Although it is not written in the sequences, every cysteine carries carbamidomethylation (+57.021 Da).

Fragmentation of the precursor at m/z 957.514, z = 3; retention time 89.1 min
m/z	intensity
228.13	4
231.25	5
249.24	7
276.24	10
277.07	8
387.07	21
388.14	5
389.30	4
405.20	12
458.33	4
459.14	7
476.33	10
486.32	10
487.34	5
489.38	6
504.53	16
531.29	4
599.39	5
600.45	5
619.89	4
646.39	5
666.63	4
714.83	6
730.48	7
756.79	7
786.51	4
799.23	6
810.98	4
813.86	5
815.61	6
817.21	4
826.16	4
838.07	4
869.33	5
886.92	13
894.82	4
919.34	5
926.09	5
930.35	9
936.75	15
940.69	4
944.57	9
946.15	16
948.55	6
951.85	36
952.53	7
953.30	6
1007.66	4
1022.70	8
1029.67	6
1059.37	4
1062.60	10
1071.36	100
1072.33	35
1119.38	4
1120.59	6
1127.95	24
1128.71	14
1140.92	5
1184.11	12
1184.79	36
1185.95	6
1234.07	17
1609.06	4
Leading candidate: EFQVLLPANELEDRLNTELSNIKGK (confidence 0.90)
Calculated mass: 2869.5185 Da
Matched intensity: 46%
Source protein: Trigger factor (tig, A9W5F4)
Position in protein: 14-38
Peak assignments: 249.24 [a2], 387.07 [b3-H2O], 405.20 [b3], 476.33 [a4], 486.32 [b4-H2O], 504.53 [b4], 599.39 [b5-H2O], 646.39 [y6], 730.48 [b6], 930.35 [y16^2], 951.85 [precursor-H2O^3], 1022.70 [y18^2], 1071.36 [y19^2], 1127.95 [y20^2], 1184.11 [y21^2], 1234.07 [y22^2]

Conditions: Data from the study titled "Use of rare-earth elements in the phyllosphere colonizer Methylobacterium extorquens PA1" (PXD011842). The sample derives from Methylorubrum extorquens PA1. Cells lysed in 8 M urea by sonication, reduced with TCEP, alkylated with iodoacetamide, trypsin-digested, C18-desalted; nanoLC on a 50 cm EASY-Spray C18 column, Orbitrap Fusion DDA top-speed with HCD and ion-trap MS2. The sample: strain: PA1; material: bacterial cells; setting: in planta (Arabidopsis thaliana phyllosphere). Cleavage enzyme: trypsin. Run on Orbitrap Fusion, fragmented with HCD. Fragment masses are of low resolution, good to about 0.5 m/z.